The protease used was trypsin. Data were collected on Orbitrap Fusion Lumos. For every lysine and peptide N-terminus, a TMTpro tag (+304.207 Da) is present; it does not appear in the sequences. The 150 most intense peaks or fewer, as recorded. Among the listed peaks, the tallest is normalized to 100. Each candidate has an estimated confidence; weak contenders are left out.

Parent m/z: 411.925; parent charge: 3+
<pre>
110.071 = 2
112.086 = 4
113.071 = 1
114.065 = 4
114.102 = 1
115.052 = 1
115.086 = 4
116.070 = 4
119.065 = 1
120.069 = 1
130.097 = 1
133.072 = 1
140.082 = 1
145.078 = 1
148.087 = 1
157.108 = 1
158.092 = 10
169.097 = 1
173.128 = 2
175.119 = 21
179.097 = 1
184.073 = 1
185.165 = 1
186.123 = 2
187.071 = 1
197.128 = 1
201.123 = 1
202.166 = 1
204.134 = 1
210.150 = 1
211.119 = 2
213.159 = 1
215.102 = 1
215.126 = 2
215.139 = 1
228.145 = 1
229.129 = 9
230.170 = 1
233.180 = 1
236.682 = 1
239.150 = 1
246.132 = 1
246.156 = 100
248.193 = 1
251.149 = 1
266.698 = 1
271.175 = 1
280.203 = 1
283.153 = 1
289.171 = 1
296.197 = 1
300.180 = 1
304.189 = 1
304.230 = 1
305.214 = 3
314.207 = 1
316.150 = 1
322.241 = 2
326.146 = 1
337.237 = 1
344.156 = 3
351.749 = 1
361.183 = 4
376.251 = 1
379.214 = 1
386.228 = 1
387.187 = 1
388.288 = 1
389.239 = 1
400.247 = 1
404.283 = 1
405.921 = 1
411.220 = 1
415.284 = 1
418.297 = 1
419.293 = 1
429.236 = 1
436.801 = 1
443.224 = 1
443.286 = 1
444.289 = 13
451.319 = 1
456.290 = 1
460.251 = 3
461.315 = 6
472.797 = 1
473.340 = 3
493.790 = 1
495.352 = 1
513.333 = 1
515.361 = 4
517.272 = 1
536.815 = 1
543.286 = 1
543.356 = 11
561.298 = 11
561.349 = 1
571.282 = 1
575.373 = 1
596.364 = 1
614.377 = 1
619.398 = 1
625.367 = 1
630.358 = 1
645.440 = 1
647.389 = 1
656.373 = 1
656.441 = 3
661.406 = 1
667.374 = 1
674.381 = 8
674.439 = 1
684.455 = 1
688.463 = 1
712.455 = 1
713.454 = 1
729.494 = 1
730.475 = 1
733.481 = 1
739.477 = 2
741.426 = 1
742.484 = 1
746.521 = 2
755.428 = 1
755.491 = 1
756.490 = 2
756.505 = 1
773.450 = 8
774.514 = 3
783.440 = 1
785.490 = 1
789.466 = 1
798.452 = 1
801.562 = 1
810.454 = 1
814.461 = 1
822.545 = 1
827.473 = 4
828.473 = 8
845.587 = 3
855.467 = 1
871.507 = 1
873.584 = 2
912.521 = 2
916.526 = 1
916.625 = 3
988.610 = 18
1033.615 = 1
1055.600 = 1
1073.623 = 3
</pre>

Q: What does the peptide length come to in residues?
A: Residues: 8.

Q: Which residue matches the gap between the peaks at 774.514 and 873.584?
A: Measured gap 99.070 versus residue mass 99.068: a match to valine (V).

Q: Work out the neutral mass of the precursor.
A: Subtract 1.00728 from the m/z and multiply the result by 3: 1232.753 Da.

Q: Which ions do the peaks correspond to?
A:
y1	175.119
y2	246.156
y3	361.183
y4	460.251
y5	561.298
y6	674.381
y7	773.450
b1	461.315
b3(2+)	337.237
b4	774.514
b5	873.584
b6	988.610
y1-H2O	157.108
y1-NH3	158.092
y2-H2O	228.145
y2-NH3	229.129
y3-NH3	344.156
y4-NH3	443.224
y5-H2O	543.286
y6-H2O	656.373
b2-NH3	543.356
b3-NH3	656.441
b4-H2O	756.505
a4	746.521
a5	845.587
p-H2O(3+)	405.921
internal TV-CO	173.128
internal VL-CO	185.165
internal DA	187.071
internal LT-H2O	197.128
internal TV	201.123
internal VL	213.159
internal VD	215.102
internal LT	215.139
internal VLT-H2O	296.197
internal VLT	314.207
internal TVD	316.150
internal TVDA	387.187
internal LTVD	429.236
imm(R-NH3)	112.086
cleaved tag	305.214

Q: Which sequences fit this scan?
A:
#1 RVLTVDAR (99%)

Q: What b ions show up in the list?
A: b1, b3, b4, b5 and b6.

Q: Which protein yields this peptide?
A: sn-1-specific diacylglycerol lipase ABHD11 (Abhd11, Q8K4F5), residues 88 to 95.